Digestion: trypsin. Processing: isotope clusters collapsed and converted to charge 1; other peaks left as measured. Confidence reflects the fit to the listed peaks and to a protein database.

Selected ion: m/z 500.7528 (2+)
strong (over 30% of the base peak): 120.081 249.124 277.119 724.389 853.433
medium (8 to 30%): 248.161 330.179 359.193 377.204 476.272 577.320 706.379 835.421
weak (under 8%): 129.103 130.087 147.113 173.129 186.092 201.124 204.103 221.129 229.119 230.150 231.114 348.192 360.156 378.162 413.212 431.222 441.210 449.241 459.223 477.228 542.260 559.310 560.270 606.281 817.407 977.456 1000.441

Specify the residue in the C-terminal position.
Lysine, written K.

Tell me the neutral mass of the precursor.
A neutral mass of 999.491 Da follows from (m/z − 1.00728) × 2.

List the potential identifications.
FEFTVETK (0.99)

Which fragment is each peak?
y6 = 724.39; immonium F = 120.08; a2 = 249.12; b2 = 277.12; y7 = 853.43; y5 = 577.32; y2 = 248.16; y3-18 = 359.19; y4 = 476.27; y3 = 377.20; y7-18 = 835.42; y6-18 = 706.38; int. FTV-18 = 330.18; y1 = 147.11; y1-18 = 129.10; y2-18 = 230.15; int. TV = 201.12; int. VE = 229.12; int. TV-28 = 173.13; int. FTV = 348.19; y5-18 = 559.31; y1-17 = 130.09

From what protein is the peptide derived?
SAFB-like transcription modulator isoform X1 (LOC113499331, A0A7E5W4M2, Trichoplusia ni), residues 54 to 61.